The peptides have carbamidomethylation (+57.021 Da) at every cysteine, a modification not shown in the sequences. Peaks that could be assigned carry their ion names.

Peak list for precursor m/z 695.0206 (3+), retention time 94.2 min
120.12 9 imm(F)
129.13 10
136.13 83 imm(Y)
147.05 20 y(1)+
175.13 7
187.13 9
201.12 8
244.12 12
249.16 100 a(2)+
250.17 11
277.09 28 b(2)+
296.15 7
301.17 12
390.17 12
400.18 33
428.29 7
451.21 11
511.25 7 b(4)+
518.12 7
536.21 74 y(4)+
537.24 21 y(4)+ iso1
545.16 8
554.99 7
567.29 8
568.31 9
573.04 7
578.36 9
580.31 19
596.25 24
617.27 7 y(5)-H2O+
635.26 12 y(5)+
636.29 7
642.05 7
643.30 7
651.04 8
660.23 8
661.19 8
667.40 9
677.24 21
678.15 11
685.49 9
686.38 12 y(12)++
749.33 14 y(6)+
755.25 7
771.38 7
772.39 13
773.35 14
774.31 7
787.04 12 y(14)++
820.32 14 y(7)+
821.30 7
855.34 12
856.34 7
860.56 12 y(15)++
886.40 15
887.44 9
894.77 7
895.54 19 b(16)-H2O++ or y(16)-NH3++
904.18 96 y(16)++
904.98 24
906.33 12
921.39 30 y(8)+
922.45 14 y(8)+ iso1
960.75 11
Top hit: YLSFNSHSLITANVPYEK, probability 99%
PTMs: none
Formula: C96H143N23O29
Precursor mass error: -1.1 ppm
Matched intensity: 55%
Bond coverage: 10 of 17
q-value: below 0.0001
From protein: F-box/WD repeat-containing protein 8 (Fbxw8, Q8BIA4)
Organism: Mus musculus
Precursor neutral mass: 2082.040 Da

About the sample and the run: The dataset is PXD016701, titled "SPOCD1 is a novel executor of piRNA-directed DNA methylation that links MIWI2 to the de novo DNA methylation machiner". Derived from Mus musculus. The study asks how the piRNA-guided protein MIWI2 directs de novo DNA methylation of young transposable elements in male foetal germ cells. Anti-HA affinity purifications from foetal testes of mice carrying HA-tagged SPOCD1 were compared with the same purification from wild-type testes to find SPOCD1-associated proteins, with lysates treated with benzonase. Sample conditions: material: foetal testis; time: embryonic day 16.5; genotype: Spocd1 HA-tagged (Spocd1HA/+); treatment: benzonase; extract: anti-HA immunoprecipitation. Proteins were cut into peptides with trypsin. Acquisition details: instrument Orbitrap Fusion Lumos, fragmentation HCD. Expect fragment mass errors of up to 0.5 m/z.